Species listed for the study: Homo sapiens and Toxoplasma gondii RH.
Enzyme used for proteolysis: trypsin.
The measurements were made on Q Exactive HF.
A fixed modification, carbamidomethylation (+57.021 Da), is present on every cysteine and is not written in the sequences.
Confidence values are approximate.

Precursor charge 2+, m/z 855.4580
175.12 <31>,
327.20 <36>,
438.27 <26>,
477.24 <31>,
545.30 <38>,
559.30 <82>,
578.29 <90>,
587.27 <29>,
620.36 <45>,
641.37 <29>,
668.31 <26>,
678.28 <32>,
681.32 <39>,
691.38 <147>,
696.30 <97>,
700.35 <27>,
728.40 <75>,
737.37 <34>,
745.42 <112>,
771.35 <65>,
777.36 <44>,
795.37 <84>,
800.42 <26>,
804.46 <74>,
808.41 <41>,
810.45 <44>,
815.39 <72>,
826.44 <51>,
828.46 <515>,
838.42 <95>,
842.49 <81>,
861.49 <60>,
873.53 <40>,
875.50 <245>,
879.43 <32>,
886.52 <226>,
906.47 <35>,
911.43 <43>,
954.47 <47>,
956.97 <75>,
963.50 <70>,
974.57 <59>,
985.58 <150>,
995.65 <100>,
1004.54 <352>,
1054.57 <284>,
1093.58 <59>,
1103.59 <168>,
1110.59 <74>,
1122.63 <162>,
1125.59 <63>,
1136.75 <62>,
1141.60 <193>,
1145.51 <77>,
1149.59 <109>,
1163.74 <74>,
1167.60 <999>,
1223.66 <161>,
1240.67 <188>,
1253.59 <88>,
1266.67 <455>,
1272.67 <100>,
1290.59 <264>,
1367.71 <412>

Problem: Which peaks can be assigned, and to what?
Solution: y1 = 175.12, y4 = 477.24, y5 = 578.29, y6 = 691.38, y7 = 804.46, y8 = 875.50, y9 = 1004.54, y10 = 1167.60, y11 = 1266.67, y12 = 1367.71, y10-H2O = 1149.59

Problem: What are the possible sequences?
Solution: AASLTVYEAILTNTSR
Posterior probability: 99%
Probable co-eluting peptide: LLGPNASPDGLIPWTR (2+, m/z 853.97): y4 = 559.30, y7 = 842.49, y9 = 1054.57, y10 = 1141.60